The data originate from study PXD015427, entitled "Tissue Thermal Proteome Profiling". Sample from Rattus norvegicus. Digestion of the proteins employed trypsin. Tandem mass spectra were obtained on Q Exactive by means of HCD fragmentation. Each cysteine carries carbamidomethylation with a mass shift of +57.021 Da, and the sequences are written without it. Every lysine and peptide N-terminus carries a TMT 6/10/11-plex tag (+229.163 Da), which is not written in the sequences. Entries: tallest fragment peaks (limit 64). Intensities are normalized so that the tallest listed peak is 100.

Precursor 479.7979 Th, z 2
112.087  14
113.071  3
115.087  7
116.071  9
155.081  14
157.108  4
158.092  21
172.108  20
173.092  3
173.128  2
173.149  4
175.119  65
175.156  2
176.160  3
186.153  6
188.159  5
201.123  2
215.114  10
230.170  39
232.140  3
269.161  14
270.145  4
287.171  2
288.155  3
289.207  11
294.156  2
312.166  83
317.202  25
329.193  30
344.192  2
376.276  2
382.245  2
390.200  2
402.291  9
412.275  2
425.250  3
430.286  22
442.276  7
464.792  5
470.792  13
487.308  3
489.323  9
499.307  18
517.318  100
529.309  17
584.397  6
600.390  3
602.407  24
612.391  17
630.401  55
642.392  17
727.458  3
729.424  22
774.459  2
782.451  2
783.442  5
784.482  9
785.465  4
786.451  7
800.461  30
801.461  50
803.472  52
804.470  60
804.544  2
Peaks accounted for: y1 = 175.119 | y2 = 232.140 | y3 = 329.193 | y4 = 442.276 | y5 = 529.309 | y6 = 642.392 | b1 = 317.202 | b2 = 430.286 | b3 = 517.318 | b4 = 630.401 | b5 = 727.458 | b6 = 784.482 | y1-H2O = 157.108 | y1-NH3 = 158.092 | y2-NH3 = 215.114 | y3-NH3 = 312.166 | y4-NH3 = 425.250 | b2-H2O = 412.275 | b3-H2O = 499.307 | b4-H2O = 612.391 | a1 = 289.207 | a2 = 402.291 | a3 = 489.323 | a4 = 602.407 | parent-H2O^2+ = 470.792 | int. PG = 155.081 | int. LS-CO = 173.128 | int. LS = 201.123 | R-NH3 immonium = 112.087 | whole tag = 230.170
Match: SLSLPGR
Estimated confidence: 0.99
Modified residues: only the fixed ones
Bonds covered: 6 of 6
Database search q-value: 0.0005
Source protein: Synaptopodin-2 (Synpo2, D4A702)
Position in protein: 1088-1094
Observed mass: 957.581 Da